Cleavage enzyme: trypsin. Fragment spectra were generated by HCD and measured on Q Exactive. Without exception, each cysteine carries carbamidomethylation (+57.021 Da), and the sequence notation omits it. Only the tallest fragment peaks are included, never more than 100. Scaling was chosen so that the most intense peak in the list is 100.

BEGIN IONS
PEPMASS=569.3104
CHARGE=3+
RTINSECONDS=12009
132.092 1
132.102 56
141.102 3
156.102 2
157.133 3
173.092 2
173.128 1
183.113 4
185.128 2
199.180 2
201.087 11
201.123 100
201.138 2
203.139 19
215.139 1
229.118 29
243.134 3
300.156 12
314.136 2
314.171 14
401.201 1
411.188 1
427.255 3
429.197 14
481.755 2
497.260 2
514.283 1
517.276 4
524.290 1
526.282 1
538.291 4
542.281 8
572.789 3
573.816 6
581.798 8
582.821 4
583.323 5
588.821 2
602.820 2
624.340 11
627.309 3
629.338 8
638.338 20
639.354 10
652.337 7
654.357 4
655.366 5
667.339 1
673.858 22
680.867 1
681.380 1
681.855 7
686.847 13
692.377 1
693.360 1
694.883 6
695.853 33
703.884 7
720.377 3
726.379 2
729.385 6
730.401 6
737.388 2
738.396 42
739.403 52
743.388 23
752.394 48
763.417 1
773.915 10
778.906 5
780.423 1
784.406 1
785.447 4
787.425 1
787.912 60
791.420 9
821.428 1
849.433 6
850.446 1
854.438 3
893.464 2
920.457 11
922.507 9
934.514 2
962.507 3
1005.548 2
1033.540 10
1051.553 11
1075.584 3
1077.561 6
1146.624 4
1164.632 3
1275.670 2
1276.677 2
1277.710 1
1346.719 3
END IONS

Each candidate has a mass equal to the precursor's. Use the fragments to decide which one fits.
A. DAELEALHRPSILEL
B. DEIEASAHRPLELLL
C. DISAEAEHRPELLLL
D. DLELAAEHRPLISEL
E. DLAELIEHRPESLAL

Answer: E

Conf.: 99%
Annotated peaks: 132.10 -> y1 | 173.09 -> int AE-CO | 185.13 -> y2-H2O | 201.09 -> int AE | 201.12 -> a2 | 203.14 -> y2 | 215.14 -> int EL-CO | 229.12 -> b2 | 243.13 -> int EL | 300.16 -> b3 | 314.14 -> int PES | 314.17 -> int LAE | 401.20 -> a4 | 411.19 -> b4-H2O | 427.26 -> int LAEL | 429.20 -> b4 | 514.28 -> y5-H2O | 517.28 -> y9-H2O++ | 526.28 -> y9++ | 542.28 -> b5 | 573.82 -> y10-H2O++ | 582.82 -> y10++ | 583.32 -> y10++ isotope | 639.35 -> y11++ | 652.34 -> b11++ | 655.37 -> b6 | 686.85 -> b12-H2O++ | 694.88 -> y12-H2O++ | 695.85 -> b12++ | 703.88 -> y12++ | 730.40 -> y13-H2O++ | 739.40 -> y13++ | 743.39 -> b13-H2O++ | 752.39 -> b13++ | 778.91 -> b14-H2O++ | 784.41 -> b7 | 785.45 -> y7 | 787.43 -> y14-NH3++ | 787.91 -> b14++ | 922.51 -> y8 | 1033.54 -> y9-H2O | 1051.55 -> y9 | 1077.56 -> b9 | 1146.62 -> y10-H2O | 1164.63 -> y10 | 1277.71 -> y11